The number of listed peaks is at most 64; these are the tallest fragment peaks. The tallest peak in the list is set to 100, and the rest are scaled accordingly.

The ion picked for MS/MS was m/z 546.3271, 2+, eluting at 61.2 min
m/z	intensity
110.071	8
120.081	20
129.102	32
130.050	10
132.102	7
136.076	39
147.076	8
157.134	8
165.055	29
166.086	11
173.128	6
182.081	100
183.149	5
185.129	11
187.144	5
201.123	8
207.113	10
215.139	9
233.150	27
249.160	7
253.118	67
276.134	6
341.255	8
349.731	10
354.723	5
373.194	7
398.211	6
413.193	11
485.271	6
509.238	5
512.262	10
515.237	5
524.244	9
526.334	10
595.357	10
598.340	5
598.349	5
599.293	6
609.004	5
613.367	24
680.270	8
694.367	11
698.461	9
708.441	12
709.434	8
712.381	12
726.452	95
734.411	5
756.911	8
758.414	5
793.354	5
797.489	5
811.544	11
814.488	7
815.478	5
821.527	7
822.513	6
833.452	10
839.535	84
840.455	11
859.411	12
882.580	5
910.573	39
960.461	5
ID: KLVGQSIIAY
Chance of being right: 0.99
Modified residues: none
Precursor error: +0.9 ppm
Explained intensity: 58%
Backbone bonds with an ion: 6 of 9
Protein's organism: Homo sapiens
Measured neutral mass: 1090.640 Da
Marked peaks:
110.071	8	unassigned
120.081	20	unassigned
129.102	32	unassigned
130.050	10	unassigned
132.102	7	unassigned
136.076	39	imm Y
147.076	8	unassigned
157.134	8	internal IA-CO
165.055	29	unassigned
166.086	11	unassigned
173.128	6	internal SI-CO
182.081	100	y1
183.149	5	unassigned
185.129	11	internal IA
187.144	5	unassigned
201.123	8	internal SI
207.113	10	unassigned
215.139	9	unassigned
233.150	27	unassigned
249.160	7	unassigned
253.118	67	y2
276.134	6	unassigned
341.255	8	b3
349.731	10	unassigned
354.723	5	b7-H2O++
373.194	7	unassigned
398.211	6	unassigned
413.193	11	unassigned
485.271	6	unassigned
509.238	5	unassigned
512.262	10	unassigned
515.237	5	unassigned
524.244	9	unassigned
526.334	10	b5
595.357	10	b6-H2O
598.340	5	unassigned
598.349	5	unassigned
599.293	6	unassigned
609.004	5	unassigned
613.367	24	b6
680.270	8	unassigned
694.367	11	unassigned
698.461	9	a7
708.441	12	b7-H2O
709.434	8	unassigned
712.381	12	unassigned
726.452	95	b7
734.411	5	unassigned
756.911	8	unassigned
758.414	5	unassigned
793.354	5	unassigned
797.489	5	unassigned
811.544	11	a8
814.488	7	unassigned
815.478	5	unassigned
821.527	7	b8-H2O
822.513	6	b8-NH3
833.452	10	unassigned
839.535	84	b8
840.455	11	unassigned
859.411	12	unassigned
882.580	5	a9
910.573	39	b9
960.461	5	unassigned

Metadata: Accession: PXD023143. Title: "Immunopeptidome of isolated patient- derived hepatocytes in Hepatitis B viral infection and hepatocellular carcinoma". The specimen is from Homo sapiens. The sample: extract: HLA-I bound peptides (immunoprecipitation). No protease was added before measurement. Fragment spectra were generated by HCD and measured on Orbitrap Fusion Lumos.